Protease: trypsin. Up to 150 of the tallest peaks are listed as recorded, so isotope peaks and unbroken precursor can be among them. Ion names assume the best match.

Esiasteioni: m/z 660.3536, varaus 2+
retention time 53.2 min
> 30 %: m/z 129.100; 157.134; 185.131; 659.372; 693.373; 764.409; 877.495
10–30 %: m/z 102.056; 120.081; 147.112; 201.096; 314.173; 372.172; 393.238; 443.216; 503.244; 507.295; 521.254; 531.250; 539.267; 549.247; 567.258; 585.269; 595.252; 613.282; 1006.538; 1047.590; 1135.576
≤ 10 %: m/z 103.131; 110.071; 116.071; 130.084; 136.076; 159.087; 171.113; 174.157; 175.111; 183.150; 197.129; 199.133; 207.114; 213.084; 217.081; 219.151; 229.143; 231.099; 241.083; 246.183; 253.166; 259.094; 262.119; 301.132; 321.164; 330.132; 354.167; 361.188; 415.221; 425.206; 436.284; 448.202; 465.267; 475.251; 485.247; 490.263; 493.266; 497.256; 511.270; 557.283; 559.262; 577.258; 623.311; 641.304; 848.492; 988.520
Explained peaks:
y1 147.112
y2 246.183
y4 507.295
y5 693.373
y6 764.409
y7 877.495
y8 1006.538
y9 1135.576
b2 185.131
b3 314.173
b4 443.216
y1-NH3 130.084
y4-NH3 490.263
y8-H2O 988.520
b4-H2O 425.206
a2 157.134
a4 415.221
int(EE-CO) 231.099
int(EE-H2O) 241.083
int(EE) 259.094
int(NF) 262.119
int(WN) 301.132
int(AEE) 330.132
int(NFV) 361.188
int(WNF) 448.202
immonium E 102.056
immonium F 120.081
Best hit: LAEELAWNFVK
Estimated probability: 99%
Next best: none found
PTMs: none
Mass error: +0.4 ppm
Backbone bonds with an ion: 8 of 10